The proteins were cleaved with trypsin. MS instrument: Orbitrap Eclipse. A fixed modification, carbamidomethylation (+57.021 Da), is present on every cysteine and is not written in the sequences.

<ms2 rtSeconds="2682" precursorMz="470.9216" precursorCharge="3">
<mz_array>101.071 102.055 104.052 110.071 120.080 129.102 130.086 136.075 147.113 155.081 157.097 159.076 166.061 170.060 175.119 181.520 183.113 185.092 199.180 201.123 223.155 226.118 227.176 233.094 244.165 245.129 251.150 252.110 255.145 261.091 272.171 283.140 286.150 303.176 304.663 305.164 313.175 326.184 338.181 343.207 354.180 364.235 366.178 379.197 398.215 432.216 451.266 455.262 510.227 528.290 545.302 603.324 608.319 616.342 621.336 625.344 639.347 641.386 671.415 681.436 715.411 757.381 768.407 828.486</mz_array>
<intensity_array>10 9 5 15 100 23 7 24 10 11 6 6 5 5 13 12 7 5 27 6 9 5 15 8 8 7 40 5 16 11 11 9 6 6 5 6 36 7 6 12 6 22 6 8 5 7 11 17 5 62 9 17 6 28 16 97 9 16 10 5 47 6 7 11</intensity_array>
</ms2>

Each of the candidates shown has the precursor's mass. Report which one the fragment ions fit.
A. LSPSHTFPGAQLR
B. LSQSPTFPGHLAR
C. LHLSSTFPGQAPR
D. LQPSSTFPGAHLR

Answer: C
Matching b and y ions: 2 for A, 2 for B, 10 for C and 1 for D.

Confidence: near certain
Ions assigned:
101.071 imm. Q
110.071 imm. H
120.080 imm. F
155.081 internal-PG
175.119 y1
183.113 internal-LS-H2O
201.123 internal-LS
223.155 a2
245.129 internal-FP
251.150 b2
255.145 y2-NH3
272.171 y2
283.140 internal-PGQ
304.663 y6-NH3++
313.175 y6++
326.184 y3-NH3
338.181 internal-HLS
343.207 y3
354.180 internal-PGQA
364.235 b3
451.266 b4
528.290 y5
608.319 y6-NH3
621.336 b6-H2O
625.344 y6
639.347 b6
768.407 b7-H2O